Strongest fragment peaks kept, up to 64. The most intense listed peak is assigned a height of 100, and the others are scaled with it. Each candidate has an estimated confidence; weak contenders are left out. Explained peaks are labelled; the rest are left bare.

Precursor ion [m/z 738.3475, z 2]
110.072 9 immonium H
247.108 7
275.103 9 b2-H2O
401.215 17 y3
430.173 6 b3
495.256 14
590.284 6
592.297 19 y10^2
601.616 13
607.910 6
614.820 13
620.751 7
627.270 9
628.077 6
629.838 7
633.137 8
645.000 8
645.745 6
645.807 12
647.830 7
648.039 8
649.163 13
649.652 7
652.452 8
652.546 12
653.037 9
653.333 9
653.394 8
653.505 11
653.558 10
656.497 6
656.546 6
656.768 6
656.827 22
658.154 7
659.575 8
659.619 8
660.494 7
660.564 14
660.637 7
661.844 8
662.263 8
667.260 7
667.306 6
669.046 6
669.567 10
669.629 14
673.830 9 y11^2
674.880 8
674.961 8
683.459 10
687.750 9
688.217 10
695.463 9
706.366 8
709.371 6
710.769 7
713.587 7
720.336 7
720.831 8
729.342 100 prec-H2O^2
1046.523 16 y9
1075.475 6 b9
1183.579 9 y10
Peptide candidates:
- (ac)-SYHNSSQTKPER - very low
Precursor neutral mass: 1474.680 Da

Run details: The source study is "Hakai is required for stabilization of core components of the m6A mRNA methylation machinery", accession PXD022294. Species: Drosophila melanogaster. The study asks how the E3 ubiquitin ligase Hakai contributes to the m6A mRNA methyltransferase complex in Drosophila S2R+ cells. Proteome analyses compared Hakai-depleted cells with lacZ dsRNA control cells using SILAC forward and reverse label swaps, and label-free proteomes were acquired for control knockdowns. The sample: strain: S2R+; material: cells; silac mix: Hakai knockdown (heavy) vs lacZ control knockdown (light), forward. The protein sample was treated with trypsin for digestion. Data were collected with HCD fragmentation on Q Exactive Plus.